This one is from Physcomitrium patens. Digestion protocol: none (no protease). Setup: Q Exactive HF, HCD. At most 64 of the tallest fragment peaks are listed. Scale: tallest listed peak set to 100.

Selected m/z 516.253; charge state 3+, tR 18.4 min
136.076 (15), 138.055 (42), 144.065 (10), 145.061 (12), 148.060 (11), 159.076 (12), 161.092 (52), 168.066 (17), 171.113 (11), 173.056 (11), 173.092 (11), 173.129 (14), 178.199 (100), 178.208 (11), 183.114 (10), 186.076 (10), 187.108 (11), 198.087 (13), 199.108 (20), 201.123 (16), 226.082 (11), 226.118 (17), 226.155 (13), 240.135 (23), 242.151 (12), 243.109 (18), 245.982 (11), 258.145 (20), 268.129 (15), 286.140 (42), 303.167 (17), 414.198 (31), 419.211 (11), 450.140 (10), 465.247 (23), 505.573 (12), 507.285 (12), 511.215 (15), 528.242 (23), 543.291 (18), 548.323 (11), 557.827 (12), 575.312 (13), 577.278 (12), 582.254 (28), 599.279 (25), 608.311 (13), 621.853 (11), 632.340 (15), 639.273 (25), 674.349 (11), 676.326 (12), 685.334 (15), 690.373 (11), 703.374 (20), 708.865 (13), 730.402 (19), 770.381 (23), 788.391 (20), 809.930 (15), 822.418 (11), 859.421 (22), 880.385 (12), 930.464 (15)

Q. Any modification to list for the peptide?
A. No, none to report.

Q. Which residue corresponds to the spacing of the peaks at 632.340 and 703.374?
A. Gap of 71.034 observed, consistent with residue mass 71.037 for alanine (A).

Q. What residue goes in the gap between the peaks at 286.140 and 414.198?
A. The spacing comes out at 128.058. That corresponds to glutamine (Q), residue mass 128.059.

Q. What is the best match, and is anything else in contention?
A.
1. DGLQNAGSTAKQAGSAA [confident, 99%]

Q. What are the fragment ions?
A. a2 (145.061), y2 (161.092), b2 (173.056), int NAG (243.109), a3 (258.145), b3-18 (268.129), b3 (286.140), b4 (414.198), b5-17 (511.215), b5 (528.242), b6-17 (582.254), b6 (599.279), y7 (632.340), b7-17 (639.273), y8 (703.374), y11-18 (930.464)

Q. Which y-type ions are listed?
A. y2, y7 and y8.